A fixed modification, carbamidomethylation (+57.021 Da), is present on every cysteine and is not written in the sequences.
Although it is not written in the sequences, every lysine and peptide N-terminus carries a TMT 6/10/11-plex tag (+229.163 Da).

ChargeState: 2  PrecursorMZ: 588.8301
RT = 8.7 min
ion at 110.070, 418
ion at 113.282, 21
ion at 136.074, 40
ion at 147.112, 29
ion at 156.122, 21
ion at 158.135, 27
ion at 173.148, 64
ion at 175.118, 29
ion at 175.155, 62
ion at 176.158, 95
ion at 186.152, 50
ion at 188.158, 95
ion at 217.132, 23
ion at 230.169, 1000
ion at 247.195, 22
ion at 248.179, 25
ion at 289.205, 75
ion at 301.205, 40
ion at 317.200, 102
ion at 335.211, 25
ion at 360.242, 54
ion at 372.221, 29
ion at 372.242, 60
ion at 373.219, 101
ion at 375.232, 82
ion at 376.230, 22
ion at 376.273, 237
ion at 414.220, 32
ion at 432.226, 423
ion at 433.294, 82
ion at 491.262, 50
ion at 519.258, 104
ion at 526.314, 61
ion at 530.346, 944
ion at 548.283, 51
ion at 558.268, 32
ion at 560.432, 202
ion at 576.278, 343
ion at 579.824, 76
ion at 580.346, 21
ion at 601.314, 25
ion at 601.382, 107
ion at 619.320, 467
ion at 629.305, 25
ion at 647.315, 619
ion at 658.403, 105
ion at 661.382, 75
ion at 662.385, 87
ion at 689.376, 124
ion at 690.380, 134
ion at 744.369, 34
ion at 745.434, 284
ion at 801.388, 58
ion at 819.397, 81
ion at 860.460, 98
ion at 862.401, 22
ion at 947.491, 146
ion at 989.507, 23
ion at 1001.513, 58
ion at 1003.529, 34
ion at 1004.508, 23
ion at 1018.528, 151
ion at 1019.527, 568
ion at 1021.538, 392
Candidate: SN(+0.98)SGPQK
Conf.: moderate
Other contenders: SN(+0.98)SPGQK, very low
Observed mass: 1175.646 Da
Explained peaks (top candidate): 230.169 -> tag ion, 432.226 -> b2, 576.278 -> b4, 745.434 -> y5, 376.273 -> y1, 601.382 -> y3, 658.403 -> y4, 519.258 -> b3, 317.200 -> b1, 373.219 -> y5(2+), 860.460 -> y6, 579.824 -> parent-H2O(2+), 289.205 -> a1, 801.388 -> b6, 548.283 -> a4, 491.262 -> a3, 558.268 -> b4-H2O

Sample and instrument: They suggest casein labelled with tandem mass tags (TMT) and measured in four runs, possibly as a method or standard test. Proteolysis was carried out with trypsin. The method of fragmentation was HCD.